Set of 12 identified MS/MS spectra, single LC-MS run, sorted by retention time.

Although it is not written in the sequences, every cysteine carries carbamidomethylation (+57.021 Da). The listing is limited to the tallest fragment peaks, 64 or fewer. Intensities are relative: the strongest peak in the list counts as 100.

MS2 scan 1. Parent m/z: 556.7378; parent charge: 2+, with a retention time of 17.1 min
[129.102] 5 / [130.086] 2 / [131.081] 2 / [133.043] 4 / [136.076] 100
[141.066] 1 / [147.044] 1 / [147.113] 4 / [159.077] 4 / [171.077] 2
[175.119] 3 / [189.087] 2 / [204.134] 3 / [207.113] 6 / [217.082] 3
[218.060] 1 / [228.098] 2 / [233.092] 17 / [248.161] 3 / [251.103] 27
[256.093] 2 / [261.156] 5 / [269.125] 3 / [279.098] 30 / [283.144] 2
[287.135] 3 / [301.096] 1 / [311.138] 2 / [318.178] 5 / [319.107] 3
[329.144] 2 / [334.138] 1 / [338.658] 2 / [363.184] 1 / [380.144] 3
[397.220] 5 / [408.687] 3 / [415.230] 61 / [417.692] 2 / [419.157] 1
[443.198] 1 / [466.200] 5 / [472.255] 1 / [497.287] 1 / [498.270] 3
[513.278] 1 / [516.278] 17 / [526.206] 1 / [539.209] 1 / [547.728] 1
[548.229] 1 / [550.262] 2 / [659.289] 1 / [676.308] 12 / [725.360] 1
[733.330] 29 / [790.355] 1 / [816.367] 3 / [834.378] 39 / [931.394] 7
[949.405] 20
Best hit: YDTGCTPGGGK (confidence 99%)
Mass error: +0.6 ppm
Order not fixed by the main ion series: none
Assigned peaks: immonium Y = 136.076 | y(5) = 415.230 | y(9) = 834.378 | b(2) = 279.098 | y(8) = 733.330 | a(2) = 251.103 | y(10) = 949.405 | y(6) = 516.278 | y(7) = 676.308 | y(10)-H2O = 931.394 | y(10)-H2O^2+ = 466.200 | y(1)-H2O = 129.102 | y(3) = 261.156 | y(4) = 318.178 | TG internal = 159.077 | y(1) = 147.113 | immonium C(cam) = 133.043 | y(9)-H2O^2+ = 408.687 | y(2) = 204.134 | b(3) = 380.144 | DT internal = 217.082 | PGGG internal = 269.125 | TGC internal = 319.107 | y(9)-H2O = 816.367 | y(6)-H2O = 498.270 | y(7)^2+ = 338.658 | y(9)^2+ = 417.692 | DT-CO internal = 189.087 | TG-CO internal = 131.081 | y(1)-NH3 = 130.086 | b(4)-H2O = 419.157 | precursor-NH3^2+ = 548.229 | precursor-H2O^2+ = 547.728 | y(7)-NH3 = 659.289 | TGC-H2O internal = 301.096 | TG-H2O internal = 141.066 | GC internal = 218.060

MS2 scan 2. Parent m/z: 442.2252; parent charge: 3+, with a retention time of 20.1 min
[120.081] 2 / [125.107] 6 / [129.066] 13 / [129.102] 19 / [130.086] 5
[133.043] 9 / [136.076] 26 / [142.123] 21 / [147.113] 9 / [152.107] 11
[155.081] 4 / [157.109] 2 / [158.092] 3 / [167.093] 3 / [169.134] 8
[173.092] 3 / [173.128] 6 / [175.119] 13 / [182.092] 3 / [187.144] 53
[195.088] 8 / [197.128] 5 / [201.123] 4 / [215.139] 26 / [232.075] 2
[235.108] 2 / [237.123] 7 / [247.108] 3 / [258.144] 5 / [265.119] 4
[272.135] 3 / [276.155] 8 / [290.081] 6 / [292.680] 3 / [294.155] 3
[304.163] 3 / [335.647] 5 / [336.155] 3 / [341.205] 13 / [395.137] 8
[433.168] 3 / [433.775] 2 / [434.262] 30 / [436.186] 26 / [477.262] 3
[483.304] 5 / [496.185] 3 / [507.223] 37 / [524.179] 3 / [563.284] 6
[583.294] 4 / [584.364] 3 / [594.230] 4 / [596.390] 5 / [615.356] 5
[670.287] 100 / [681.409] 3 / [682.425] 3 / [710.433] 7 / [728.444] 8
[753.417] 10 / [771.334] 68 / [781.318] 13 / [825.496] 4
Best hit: GAAGDSLGLHNGQK (confidence 90%)
Mass error: +0.5 ppm
Order not fixed by the main ion series: G1-A2, G4-D5, S6-L9, H10-Q13
Assigned peaks: y(1)-H2O = 129.102 | b(2) = 129.066 | y(1) = 147.113 | y(11)^2+ = 563.284 | y(1)-NH3 = 130.086 | y(2)-NH3 = 258.144 | y(5) = 583.294 | y(9)^2+ = 477.262 | b(3)-H2O = 182.092

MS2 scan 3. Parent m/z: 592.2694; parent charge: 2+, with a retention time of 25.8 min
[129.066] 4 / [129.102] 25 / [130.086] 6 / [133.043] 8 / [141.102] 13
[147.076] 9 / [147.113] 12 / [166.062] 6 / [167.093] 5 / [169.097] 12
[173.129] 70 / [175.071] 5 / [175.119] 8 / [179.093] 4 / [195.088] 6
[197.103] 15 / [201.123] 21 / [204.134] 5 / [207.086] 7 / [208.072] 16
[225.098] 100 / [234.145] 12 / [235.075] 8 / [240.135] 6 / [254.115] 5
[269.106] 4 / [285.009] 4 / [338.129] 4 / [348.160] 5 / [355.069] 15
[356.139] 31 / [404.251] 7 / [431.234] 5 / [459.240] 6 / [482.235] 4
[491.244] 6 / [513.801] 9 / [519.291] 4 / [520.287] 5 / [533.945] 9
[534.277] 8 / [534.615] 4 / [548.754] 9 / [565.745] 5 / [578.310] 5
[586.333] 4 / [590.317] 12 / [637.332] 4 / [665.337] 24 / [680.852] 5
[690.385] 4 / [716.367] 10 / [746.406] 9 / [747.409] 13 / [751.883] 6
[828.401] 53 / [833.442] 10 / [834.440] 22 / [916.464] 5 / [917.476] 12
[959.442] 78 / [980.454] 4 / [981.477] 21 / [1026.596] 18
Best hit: SHMYSFAGQR (confidence 99%)
Mass error: +0.2 ppm
Order not fixed by the main ion series: A7-Q9
Assigned peaks: b(2) = 225.098 | y(8) = 959.442 | y(7) = 828.401 | b(3) = 356.139 | y(6) = 665.337 | a(2) = 197.103 | y(9)^2+ = 548.754 | y(1) = 175.119 | b(2)-H2O = 207.086 | y(4) = 431.234 | y(5) = 578.310 | b(3)-H2O = 338.129 | HM internal = 269.106 | AG internal = 129.066
Looks chimeric with: TVM(+15.99)SGVADAVSK (2+), giving y(1) = 147.113 | b(2) = 201.123 | y(2) = 234.145 | b(3) = 348.160 | y(4) = 404.251 | y(6) = 590.317 | y(8) = 746.406 | y(9) = 833.442

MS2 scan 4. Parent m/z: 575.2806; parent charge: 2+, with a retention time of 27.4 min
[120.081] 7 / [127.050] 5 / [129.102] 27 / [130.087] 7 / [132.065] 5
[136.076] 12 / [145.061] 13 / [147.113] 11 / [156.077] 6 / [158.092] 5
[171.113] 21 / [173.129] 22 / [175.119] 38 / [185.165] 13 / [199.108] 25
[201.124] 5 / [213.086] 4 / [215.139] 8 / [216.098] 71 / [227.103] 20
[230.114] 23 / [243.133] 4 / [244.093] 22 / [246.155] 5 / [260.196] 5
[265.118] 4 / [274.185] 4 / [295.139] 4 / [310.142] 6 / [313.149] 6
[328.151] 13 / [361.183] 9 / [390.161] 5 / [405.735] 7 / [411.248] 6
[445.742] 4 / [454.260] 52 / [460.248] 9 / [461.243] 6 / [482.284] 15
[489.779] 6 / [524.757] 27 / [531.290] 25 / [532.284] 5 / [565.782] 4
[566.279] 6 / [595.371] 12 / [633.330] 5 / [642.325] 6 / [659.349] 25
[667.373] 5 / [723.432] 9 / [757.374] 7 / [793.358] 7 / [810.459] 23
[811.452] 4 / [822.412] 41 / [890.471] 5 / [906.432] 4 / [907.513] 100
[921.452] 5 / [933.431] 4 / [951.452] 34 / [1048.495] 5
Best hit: TPEYQAVADR (confidence 99%)
Mass error: +0.4 ppm
Order not fixed by the main ion series: A8-D9
Assigned peaks: y(7) = 822.412 | y(1) = 175.119 | y(8) = 951.452 | y(9)^2+ = 524.757 | b(2) = 199.108 | y(5) = 531.290 | y(6) = 659.349 | a(2) = 171.113 | b(3) = 328.151 | immonium Y = 136.076 | y(3) = 361.183 | y(4) = 460.248 | precursor-H2O^2+ = 566.279 | b(3)-H2O = 310.142 | y(6)-NH3 = 642.325 | y(1)-NH3 = 158.092

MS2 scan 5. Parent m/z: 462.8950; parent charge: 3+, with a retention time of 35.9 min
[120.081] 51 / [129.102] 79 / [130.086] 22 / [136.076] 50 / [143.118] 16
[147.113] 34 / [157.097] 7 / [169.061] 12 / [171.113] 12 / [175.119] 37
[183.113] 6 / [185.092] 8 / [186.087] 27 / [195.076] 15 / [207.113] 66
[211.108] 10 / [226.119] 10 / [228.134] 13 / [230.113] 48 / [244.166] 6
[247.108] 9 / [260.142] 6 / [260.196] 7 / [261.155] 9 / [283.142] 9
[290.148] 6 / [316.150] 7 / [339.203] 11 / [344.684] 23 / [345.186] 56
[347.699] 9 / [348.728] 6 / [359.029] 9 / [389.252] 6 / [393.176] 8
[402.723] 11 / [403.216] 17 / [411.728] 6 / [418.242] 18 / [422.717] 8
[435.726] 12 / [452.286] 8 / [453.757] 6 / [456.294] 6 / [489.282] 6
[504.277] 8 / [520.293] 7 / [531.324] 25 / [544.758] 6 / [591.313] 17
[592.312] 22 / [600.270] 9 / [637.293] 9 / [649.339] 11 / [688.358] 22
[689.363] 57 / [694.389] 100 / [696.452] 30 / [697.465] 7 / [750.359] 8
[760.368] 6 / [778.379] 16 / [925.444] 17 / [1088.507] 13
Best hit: LGQYFEEMKNK (confidence 99%)
Mass error: -1.3 ppm
Order not fixed by the main ion series: none
Assigned peaks: y(1)-H2O = 129.102 | immonium F = 120.081 | immonium Y = 136.076 | y(1) = 147.113 | y(1)-NH3 = 130.086 | y(7) = 925.444 | a(2) = 143.118 | y(6) = 778.379 | y(8) = 1088.507 | b(2) = 171.113 | y(5) = 649.339 | y(10)^2+ = 637.293 | y(2) = 261.155 | y(9)-NH3^2+ = 600.270 | y(4) = 520.293 | y(8)^2+ = 544.758 | y(3) = 389.252 | y(6)-H2O = 760.368

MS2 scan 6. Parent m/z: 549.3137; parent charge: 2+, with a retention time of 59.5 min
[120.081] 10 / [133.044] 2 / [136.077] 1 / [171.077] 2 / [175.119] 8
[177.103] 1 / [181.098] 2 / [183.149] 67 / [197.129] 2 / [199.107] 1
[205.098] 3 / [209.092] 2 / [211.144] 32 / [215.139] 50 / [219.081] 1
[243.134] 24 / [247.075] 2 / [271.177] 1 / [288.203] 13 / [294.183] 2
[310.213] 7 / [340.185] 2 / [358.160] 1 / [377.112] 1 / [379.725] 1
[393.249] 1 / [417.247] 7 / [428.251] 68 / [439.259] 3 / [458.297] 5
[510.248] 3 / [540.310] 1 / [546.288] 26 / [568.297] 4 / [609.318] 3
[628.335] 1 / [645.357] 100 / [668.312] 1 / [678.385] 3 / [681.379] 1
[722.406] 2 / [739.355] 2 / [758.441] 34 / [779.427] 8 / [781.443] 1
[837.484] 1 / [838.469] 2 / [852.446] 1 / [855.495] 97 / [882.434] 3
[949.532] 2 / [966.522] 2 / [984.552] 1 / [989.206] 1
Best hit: LEPIVEELR (confidence 99%)
Mass error: +0.0 ppm
Order not fixed by the main ion series: L1-E2
Assigned peaks: y(5) = 645.357 | y(7) = 855.495 | y(7)^2+ = 428.251 | PI-CO internal = 183.149 | a(2) = 215.139 | y(6) = 758.441 | PI internal = 211.144 | y(4) = 546.288 | b(2) = 243.134 | y(2) = 288.203 | y(1) = 175.119 | PIV internal = 310.213 | y(3) = 417.247 | PIVEE internal = 568.297 | EPIV internal = 439.259 | y(8)-H2O = 966.522 | y(7)-NH3 = 838.469 | b(3) = 340.185 | VEE internal = 358.160 | y(2)-NH3 = 271.177 | y(6)^2+ = 379.725 | y(7)-H2O = 837.484 | precursor-H2O^2+ = 540.310 | b(6) = 681.379 | y(5)-NH3 = 628.335

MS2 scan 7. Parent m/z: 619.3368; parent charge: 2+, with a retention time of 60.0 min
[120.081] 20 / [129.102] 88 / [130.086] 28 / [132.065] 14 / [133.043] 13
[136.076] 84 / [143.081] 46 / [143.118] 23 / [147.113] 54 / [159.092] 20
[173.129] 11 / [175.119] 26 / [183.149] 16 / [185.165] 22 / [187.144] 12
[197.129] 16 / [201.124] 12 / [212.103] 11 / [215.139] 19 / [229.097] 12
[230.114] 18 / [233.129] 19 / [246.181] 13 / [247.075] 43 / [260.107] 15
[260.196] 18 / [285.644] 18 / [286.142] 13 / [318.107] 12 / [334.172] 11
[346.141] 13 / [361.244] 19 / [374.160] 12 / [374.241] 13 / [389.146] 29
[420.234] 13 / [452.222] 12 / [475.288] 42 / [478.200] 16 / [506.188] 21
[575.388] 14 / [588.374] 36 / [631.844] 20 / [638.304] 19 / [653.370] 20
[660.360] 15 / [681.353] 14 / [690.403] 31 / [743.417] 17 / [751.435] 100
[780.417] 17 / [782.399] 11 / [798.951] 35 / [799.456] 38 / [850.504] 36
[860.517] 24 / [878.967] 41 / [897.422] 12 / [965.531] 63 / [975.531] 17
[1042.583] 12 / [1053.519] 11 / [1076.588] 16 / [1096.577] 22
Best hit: YVDAVTDLTIK (confidence 99%)
Mass error: -0.9 ppm
Order not fixed by the main ion series: Y1-V2, A4-V5, T6-L8
Assigned peaks: y(1)-H2O = 129.102 | immonium Y = 136.076 | y(1) = 147.113 | y(6) = 690.403 | y(1)-NH3 = 130.086 | y(8) = 860.517 | y(3) = 361.244 | y(2) = 260.196 | y(9) = 975.531
Looks chimeric with: AAMDVYLTQVK (2+), giving b(2) = 143.081 | y(2) = 246.181 | y(3) = 374.241 | b(4) = 389.146 | y(4) = 475.288 | y(5) = 588.374 | y(6) = 751.435 | y(7) = 850.504 | y(8) = 965.531 | y(9) = 1096.577

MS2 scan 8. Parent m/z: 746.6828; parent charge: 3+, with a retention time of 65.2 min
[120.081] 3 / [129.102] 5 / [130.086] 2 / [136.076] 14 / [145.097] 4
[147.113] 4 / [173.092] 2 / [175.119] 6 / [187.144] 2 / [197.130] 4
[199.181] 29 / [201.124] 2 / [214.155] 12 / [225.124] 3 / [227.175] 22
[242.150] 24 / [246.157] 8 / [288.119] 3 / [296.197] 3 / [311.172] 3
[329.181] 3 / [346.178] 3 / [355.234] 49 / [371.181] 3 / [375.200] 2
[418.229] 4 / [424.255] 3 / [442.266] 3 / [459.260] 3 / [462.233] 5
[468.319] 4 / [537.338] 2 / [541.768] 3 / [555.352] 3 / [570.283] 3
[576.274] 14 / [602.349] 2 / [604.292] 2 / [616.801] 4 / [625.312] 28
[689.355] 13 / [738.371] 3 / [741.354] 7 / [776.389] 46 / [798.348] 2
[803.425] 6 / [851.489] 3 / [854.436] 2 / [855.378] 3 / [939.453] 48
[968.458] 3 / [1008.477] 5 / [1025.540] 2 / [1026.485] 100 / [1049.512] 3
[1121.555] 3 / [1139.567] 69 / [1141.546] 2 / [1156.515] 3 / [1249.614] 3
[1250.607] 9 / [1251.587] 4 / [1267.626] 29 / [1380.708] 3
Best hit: TADMEHLGIMGPMIHADVGDK (confidence 99%)
Mass error: -0.6 ppm
Order not fixed by the main ion series: T1-A2, M4-L7, P12-M13, A16-D17, V18-D20
Assigned peaks: y(11) = 1139.567 | y(7) = 741.354 | y(1)-H2O = 129.102 | y(1) = 147.113 | a(2) = 145.097 | y(4) = 418.229 | y(11)-H2O = 1121.555 | b(8) = 855.378 | b(11) = 1156.515 | y(7)^2+ = 371.181 | y(11)^2+ = 570.283 | y(10)^2+ = 541.768 | b(9) = 968.458 | b(3) = 288.119 | b(7) = 798.348 | y(6) = 604.292 | y(1)-NH3 = 130.086 | y(8) = 854.436 | b(2) = 173.092
Looks chimeric with: ILQLSYSLNSEAR (2+), giving y(1) = 175.119 | b(2) = 227.175 | y(2) = 246.157 | b(3) = 355.234 | y(3) = 375.200 | y(4) = 462.233 | b(4) = 468.319 | b(5) = 555.352 | y(5) = 576.274 | y(6) = 689.355 | y(7) = 776.389 | y(8) = 939.453 | y(9) = 1026.485 | y(11) = 1267.626 | y(12) = 1380.708

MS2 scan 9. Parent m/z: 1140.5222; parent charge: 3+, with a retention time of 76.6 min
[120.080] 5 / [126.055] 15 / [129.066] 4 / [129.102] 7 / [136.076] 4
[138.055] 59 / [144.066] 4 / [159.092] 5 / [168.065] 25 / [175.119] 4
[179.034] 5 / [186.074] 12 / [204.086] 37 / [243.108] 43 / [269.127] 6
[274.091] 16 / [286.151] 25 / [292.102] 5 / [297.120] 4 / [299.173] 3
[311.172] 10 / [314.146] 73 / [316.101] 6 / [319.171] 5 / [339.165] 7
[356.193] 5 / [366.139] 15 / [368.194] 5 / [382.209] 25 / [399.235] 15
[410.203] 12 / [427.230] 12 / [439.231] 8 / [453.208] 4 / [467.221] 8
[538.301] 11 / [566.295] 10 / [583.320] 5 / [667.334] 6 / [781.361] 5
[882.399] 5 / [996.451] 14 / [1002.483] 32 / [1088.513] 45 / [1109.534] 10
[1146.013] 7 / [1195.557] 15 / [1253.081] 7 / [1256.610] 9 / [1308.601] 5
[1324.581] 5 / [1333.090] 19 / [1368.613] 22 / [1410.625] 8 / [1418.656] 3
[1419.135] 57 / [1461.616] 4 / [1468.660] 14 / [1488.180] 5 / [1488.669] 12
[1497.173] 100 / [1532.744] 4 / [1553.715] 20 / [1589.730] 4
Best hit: AGNAIGVTACDVDGDGREEIYFLNTNNAYSGR (confidence 99%)
Mass error: -1.1 ppm
Order not fixed by the main ion series: A1-G2, G14-D15, G16-E19, I20-Y21, N26-Y29, S30-G31
Assigned peaks: y(27)^2+ = 1497.173 | b(4) = 314.146 | y(25)^2+ = 1419.135 | y(19)^2+ = 1088.513 | b(3) = 243.108 | y(17)^2+ = 1002.483 | a(4) = 286.151 | y(24)^2+ = 1368.613 | y(28)^2+ = 1553.715 | y(23)^2+ = 1333.090 | y(21)^2+ = 1195.557 | a(5) = 399.235 | y(26)^2+ = 1468.660 | y(9) = 996.451 | b(5) = 427.230 | y(27)-NH3^2+ = 1488.669 | b(5)-NH3 = 410.203 | y(10) = 1109.534 | b(7)-NH3 = 566.295 | y(11) = 1256.610 | y(25)-NH3^2+ = 1410.625 | b(6)-NH3 = 467.221 | y(20)^2+ = 1146.013 | y(22)^2+ = 1253.081 | b(8)-NH3 = 667.334 | y(8) = 882.399 | y(3) = 319.171 | y(27)-H2O^2+ = 1488.180 | immonium F = 120.080 | y(7) = 781.361 | b(7) = 583.320 | GNAI internal = 356.193 | y(23)-NH3^2+ = 1324.581 | y(1) = 175.119 | b(4)-NH3 = 297.120 | immonium Y = 136.076 | y(13) = 1532.744 | b(2) = 129.066 | NAI internal = 299.173

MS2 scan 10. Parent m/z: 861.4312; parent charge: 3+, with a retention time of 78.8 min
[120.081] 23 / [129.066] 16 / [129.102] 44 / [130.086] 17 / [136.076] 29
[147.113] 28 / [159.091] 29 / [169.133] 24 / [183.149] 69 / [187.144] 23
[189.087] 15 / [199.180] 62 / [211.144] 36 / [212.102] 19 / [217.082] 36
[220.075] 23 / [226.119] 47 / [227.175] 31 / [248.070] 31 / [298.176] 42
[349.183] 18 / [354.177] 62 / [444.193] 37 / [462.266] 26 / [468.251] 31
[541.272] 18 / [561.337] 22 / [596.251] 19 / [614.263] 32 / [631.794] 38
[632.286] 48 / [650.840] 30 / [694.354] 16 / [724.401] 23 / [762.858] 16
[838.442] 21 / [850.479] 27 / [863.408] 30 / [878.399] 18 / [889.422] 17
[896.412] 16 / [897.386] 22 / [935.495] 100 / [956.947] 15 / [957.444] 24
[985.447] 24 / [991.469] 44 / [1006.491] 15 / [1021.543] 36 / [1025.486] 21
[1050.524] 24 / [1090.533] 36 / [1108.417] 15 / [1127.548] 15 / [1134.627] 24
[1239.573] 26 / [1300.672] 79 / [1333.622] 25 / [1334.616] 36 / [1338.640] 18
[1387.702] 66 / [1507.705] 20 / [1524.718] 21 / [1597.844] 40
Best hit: CSPVSTPQQPISPLVQCQLWEK (confidence 90%)
Mass error: +1.9 ppm
Order not fixed by the main ion series: C1-S2, P3-V4, S5-Q9, P10-I11, P13-L14, C17-E21
Assigned peaks: y(10) = 1300.672 | y(11) = 1387.702 | PQQ internal = 354.177 | y(1)-H2O = 129.102 | y(7) = 991.469 | PIS internal = 298.176 | y(13) = 1597.844 | b(4) = 444.193 | y(8) = 1090.533 | b(6)-H2O = 614.263 | b(2) = 248.070 | y(10)^2+ = 650.840 | y(6) = 863.408 | immonium W = 159.091 | y(1) = 147.113 | b(9) = 985.447 | a(9) = 957.444 | a(2) = 220.075 | y(1)-NH3 = 130.086 | y(11)^2+ = 694.354
Looks chimeric with: TDLNFENLKGGDDLDPNYVLSSR (3+), giving b(2) = 217.082 | y(3) = 349.183 | y(4) = 462.266 | y(5) = 561.337 | y(6) = 724.401 | y(7) = 838.442 | y(8) = 935.495 | y(9) = 1050.524 | y(14) = 1507.705

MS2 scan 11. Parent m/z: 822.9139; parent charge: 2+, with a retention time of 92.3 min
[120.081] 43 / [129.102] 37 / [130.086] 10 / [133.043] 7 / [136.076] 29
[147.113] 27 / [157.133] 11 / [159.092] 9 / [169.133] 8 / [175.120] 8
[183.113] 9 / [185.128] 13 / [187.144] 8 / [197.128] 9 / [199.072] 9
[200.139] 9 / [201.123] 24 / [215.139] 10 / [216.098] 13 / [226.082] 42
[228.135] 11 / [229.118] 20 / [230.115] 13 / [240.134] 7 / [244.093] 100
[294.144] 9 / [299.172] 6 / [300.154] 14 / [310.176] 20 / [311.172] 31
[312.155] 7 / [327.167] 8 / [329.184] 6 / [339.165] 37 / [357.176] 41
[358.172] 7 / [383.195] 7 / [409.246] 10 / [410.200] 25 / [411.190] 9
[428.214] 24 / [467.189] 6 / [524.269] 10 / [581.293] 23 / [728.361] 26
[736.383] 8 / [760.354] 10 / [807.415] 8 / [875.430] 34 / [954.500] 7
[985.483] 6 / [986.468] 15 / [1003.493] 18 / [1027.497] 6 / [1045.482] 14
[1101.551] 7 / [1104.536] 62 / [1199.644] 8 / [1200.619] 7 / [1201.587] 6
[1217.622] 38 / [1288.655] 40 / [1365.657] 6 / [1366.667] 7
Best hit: ENIALTQFFGDVYK (confidence 99%)
Mass error: -3.8 ppm
Order not fixed by the main ion series: E1-N2
Assigned peaks: b(2) = 244.093 | y(9) = 1104.536 | immonium F = 120.081 | b(2)-H2O = 226.082 | b(3) = 357.176 | y(11) = 1288.655 | y(10) = 1217.622 | b(3)-H2O = 339.165 | y(1)-H2O = 129.102 | y(7) = 875.430 | immonium Y = 136.076 | y(1) = 147.113 | y(6) = 728.361 | b(4)-H2O = 410.200 | b(4) = 428.214 | y(5) = 581.293 | y(2) = 310.176 | y(8) = 1003.493 | y(8)-NH3 = 986.468 | IA internal = 185.128 | a(2) = 216.098 | TQ internal = 230.115 | IA-CO internal = 157.133 | NI internal = 228.135 | y(1)-NH3 = 130.086 | y(3) = 409.246 | LT internal = 215.139 | y(4) = 524.269 | NI-CO internal = 200.139 | b(4)-NH3 = 411.190 | LT-H2O internal = 197.128 | LT-CO internal = 187.144 | a(3) = 329.184 | FFGD internal = 467.189 | NIA internal = 299.172 | y(8)-H2O = 985.483

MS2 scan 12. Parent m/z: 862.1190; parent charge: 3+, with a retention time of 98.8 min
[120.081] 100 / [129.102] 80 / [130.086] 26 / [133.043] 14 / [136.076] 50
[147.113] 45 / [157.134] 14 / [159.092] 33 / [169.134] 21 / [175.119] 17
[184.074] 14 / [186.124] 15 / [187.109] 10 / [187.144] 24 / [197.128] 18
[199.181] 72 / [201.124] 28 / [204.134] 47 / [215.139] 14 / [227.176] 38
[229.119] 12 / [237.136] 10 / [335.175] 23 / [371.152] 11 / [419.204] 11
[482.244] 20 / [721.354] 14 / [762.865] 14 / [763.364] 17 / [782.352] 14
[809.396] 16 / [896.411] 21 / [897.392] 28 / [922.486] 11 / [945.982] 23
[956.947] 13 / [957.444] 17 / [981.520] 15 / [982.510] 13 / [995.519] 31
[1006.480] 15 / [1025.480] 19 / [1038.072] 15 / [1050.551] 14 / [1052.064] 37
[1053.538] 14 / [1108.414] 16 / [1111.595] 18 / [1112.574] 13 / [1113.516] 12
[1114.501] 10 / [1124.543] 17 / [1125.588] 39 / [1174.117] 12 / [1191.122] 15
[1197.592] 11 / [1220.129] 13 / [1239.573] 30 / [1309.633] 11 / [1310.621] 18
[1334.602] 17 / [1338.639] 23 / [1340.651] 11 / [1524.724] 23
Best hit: FDRPFMVVIAVRDTENVLFMGK (confidence 90%)
Mass error: +0.4 ppm
Order not fixed by the main ion series: F1-R3, P4-N16
Assigned peaks: immonium F = 120.081 | y(1)-H2O = 129.102 | y(2) = 204.134 | y(1) = 147.113 | b(19)^2+ = 1125.588 | b(18)^2+ = 1052.064 | b(17)^2+ = 995.519 | y(1)-NH3 = 130.086 | b(16)^2+ = 945.982 | y(3) = 335.175 | y(4) = 482.244 | b(20)^2+ = 1191.122 | y(2)-H2O = 186.124 | b(3) = 419.204 | y(2)-NH3 = 187.109

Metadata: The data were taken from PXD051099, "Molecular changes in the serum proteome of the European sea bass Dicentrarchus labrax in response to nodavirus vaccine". organism=Dicentrarchus labrax. Recorded for this sample: material: blood serum. The digesting enzyme was trypsin. For these measurements the instrument was Orbitrap Exploris 480.